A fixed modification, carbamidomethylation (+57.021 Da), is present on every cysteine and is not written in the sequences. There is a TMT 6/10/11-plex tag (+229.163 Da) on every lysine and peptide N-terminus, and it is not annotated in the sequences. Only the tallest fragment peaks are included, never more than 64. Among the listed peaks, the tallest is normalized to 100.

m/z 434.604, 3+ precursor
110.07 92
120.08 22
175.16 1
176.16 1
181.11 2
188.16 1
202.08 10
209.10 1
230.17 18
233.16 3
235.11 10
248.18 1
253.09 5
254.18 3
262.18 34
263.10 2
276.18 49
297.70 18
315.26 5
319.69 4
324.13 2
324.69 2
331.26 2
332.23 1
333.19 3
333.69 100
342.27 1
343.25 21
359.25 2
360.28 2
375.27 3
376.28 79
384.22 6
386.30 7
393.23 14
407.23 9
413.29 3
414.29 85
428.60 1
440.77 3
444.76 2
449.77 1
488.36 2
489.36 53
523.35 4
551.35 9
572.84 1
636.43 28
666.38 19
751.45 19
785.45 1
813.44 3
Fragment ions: 376.28: y1; 489.36: y2; 636.43: y3; 751.45: y4; 444.76: y5²⁺; 343.25: b1; 414.29: b2; 551.35: b3; 276.18: b3²⁺; 666.38: b4; 333.69: b4²⁺; 813.44: b5; 407.23: b5²⁺; 359.25: y1-NH3; 324.69: b4-H2O²⁺; 315.26: a1; 386.30: a2; 523.35: a3; 785.45: a5; 428.60: precursor-H2O³⁺; 181.11: int AH-CO; 209.10: int AH; 235.11: int DF-CO; 253.09: int HD; 263.10: int DF; 324.13: int AHD; 110.07: immonium H; 120.08: immonium F; 230.17: intact tag
Assignment: LAHDFIK
Reliability: 0.99
Molecular formula: C56[13C]8H102N12[15N]2O14 | Calculated mass: 1300.7909 Da | Explained intensity: 84% | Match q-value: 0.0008

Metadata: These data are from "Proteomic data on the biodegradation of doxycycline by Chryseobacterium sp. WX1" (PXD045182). Species of origin: Chryseobacterium sp. P567. Conditions of this sample: strain: WX1; material: cells; time: 24 h; medium: doxycycline degradation medium. Proteolysis was carried out with trypsin. Instrument used: Orbitrap Exploris 480. Fragmentation used: HCD.